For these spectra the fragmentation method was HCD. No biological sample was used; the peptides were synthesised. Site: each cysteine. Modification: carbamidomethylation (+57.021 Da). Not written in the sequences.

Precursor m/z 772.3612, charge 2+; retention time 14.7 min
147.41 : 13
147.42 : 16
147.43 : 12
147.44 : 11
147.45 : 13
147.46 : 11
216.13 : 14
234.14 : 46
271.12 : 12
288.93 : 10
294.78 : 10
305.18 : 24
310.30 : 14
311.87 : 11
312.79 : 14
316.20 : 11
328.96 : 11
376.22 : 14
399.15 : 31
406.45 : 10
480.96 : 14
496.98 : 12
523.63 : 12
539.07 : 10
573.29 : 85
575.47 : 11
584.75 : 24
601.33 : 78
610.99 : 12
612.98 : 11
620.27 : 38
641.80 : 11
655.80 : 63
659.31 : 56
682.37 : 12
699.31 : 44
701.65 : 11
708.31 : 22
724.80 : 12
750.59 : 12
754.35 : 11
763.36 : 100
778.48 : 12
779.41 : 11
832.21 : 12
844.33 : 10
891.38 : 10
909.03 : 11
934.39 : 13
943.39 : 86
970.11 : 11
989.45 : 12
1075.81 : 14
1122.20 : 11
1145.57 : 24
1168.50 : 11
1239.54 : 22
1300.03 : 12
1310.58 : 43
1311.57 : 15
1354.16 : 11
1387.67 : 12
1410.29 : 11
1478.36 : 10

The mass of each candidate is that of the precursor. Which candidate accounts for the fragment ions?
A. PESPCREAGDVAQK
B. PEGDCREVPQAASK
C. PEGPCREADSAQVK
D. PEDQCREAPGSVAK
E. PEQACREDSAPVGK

B, which is PEGDCREVPQAASK. b and y ions matched in the spectrum: 2 for A, 17 for B, 2 for C, 2 for D and 2 for E.

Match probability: 99%
Peak assignments: 216.13: y2-H2O | 234.14: y2 | 305.18: y3 | 376.22: y4 | 399.15: b4 | 573.29: y10^2 | 584.75: b10^2 | 601.33: y6 | 620.27: b11^2 | 655.80: b12^2 | 659.31: y12^2 | 699.31: b13^2 | 763.36: precursor-H2O^2 | 844.33: b7 | 943.39: b8 | 1145.57: y10 | 1168.50: b10 | 1239.54: b11 | 1310.58: b12